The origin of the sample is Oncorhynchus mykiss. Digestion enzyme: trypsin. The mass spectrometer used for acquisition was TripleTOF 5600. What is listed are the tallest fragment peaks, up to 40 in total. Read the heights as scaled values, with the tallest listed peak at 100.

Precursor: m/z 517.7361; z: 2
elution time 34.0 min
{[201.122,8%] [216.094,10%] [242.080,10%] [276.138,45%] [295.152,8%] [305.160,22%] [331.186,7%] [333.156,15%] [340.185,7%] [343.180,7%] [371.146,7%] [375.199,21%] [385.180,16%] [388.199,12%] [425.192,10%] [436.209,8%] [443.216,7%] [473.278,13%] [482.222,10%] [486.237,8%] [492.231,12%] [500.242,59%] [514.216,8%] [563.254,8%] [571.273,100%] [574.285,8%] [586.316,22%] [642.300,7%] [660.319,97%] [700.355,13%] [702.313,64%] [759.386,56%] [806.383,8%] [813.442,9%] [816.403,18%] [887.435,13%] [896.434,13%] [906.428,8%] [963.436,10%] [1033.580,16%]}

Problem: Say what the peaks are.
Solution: 443.216 (y3 +MHR), 500.242 (y4 +G), 571.273 (y5 +A), 702.313 (y6 +M), 425.192 (y7 2+ +F), 963.436 (y9 +GG), 482.222 (y9 2+), 333.156 (b4), 295.152 (y2-NH3), 305.160 (a4)

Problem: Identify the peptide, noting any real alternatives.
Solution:
  AGGFMAGMHR: firm, 99%